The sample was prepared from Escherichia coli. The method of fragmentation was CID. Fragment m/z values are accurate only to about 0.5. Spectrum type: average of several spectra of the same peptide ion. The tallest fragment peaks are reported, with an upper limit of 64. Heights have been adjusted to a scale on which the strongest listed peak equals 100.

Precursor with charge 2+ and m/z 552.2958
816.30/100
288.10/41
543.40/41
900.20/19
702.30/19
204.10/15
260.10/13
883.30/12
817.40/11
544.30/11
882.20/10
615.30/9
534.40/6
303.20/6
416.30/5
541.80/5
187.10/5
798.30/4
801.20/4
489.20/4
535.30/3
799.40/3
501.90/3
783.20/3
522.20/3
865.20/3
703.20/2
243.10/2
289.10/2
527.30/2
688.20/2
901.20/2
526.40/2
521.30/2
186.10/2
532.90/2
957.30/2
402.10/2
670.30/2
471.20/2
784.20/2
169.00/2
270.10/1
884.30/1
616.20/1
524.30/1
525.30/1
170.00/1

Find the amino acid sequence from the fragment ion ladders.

Taking the precursor at m/z 552.2958 with its charge of 2+, we get a neutral mass of 1102.577 Da.

The y-ion series, read from the C-terminus, with a start of 19.018 (water plus a proton):
y2 204.10: +185.08 = maybe A + N, or G + K/Q; order not shown
y3 303.20: +99.10 = V
y4 416.30: +113.10 = L/I
y5 544.30: +128.00 = K/Q
y6 615.30: +71.00 = A
y7 702.30: +87.00 = S
y8 816.30: +114.00 = N
Final y -> MH+: 287.28 = maybe M + R, or T + W; order not shown

b ions in order from the N-terminus, measured from a proton (1.007):
b2 288.10: +287.09 = maybe M + R, or T + W; order not shown
b3 402.10: +114.00 = N
b4 489.20: +87.10 = S
b6 688.20: +199.00 = maybe A + K/Q; order not shown
b7 801.20: +113.00 = L/I
From the last b ion up to MH+ less water: 284.37 = maybe F + H, or H + M(+15.99), or K/Q + R; order not shown

Reading, N- to C-terminus: [gap 287.09]NSA(K/Q)LV[gap 185.08] (unresolved stretches are given as masses). Any L could be I.

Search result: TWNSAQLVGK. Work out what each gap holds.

The gap of 287.09 is TW, calculated 287.127.
The gap of 185.08 is GK, calculated 185.116.
Total: 1102.577 Da calculated, 1102.577 Da from the precursor.

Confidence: 0.99
Peak labels: y2+ (204.10), y3+ (303.20), y4+ (416.30), y5+ (544.30), y6+ (615.30), y7+ (702.30), y8+ (816.30), y9++ (501.90), b2+ (288.10), b3+ (402.10), b4+ (489.20), b6+ (688.20), b7+ (801.20), y2-H2O+ (186.10), y2-NH3+ (187.10), y5-NH3+ (527.30), b2-H2O+ (270.10), b4-H2O+ (471.20), b6-H2O+ (670.30), b8-NH3+ (883.30), a2+ (260.10), p-H2O++ (543.40), y6+ M+1 (616.20), y7+ M+1 (703.20), y8+ M+1 (817.40), b8-NH3+ M+1 (884.30)